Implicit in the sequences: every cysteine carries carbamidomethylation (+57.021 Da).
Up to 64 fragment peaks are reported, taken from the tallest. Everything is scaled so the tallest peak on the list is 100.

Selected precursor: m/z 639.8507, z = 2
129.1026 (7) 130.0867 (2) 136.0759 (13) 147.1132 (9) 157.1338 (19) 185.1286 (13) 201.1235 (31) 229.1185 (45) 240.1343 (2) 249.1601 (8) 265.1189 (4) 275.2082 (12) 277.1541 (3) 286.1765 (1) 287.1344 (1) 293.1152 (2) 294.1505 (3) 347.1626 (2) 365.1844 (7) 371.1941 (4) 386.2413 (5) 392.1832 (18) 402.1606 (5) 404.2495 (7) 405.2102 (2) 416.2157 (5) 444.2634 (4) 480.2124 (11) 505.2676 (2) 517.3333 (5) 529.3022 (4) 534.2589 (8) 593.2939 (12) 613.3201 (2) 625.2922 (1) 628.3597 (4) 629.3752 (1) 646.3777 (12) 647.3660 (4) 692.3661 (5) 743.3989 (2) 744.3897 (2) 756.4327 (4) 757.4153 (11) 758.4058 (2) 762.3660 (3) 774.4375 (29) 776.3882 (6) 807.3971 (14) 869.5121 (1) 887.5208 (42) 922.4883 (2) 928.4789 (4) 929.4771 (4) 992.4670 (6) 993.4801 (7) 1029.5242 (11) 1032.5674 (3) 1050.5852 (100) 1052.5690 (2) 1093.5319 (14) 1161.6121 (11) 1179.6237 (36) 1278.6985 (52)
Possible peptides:
- VEYLQEIEKK	very high, 99%
Mods: none | Error: +0.1 ppm | Share of listed intensity explained: 73% | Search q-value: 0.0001 | Observed mass: 1277.687 Da | Stretches of unproven order: none
Peak assignments: y8 at 1050.59, parent at 1278.70, b2 at 229.12, y7 at 887.52, y9 at 1179.62, a2 at 201.12, y6 at 774.44, b3 at 392.18, imm(Y) at 136.08, y5 at 646.38, y2 at 275.21, y9-H2O at 1161.61, y6-NH3 at 757.42, y1 at 147.11, EYLQ internal at 534.26, YL-CO internal at 249.16, y3 at 404.25, y1-H2O at 129.10, y4 at 517.33, y3-H2O at 386.24, LQE internal at 371.19, y6-H2O at 756.43, y7^2+ at 444.26, EY-CO internal at 265.12, b6 at 762.37, YL internal at 277.15, y8-H2O at 1032.57, EY internal at 293.12, y1-NH3 at 130.09, b4 at 505.27, y7-H2O at 869.51

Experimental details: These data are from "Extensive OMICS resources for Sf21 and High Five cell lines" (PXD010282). Organisms in this study: Spodoptera frugiperda and Trichoplusia ni. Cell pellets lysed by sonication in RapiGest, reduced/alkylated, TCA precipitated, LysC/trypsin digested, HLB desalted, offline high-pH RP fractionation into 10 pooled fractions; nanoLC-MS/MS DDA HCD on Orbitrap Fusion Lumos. Conditions of this sample: strain: High Five; material: cells; extract: tryptic peptides, high pH reversed-phase prefractionated; method: MaxQuant Andromeda peak list, HCD FTMS. The digest was prepared with trypsin. Peaks come from MaxQuant's processed lists, in which most multiply charged fragments are given as 1+.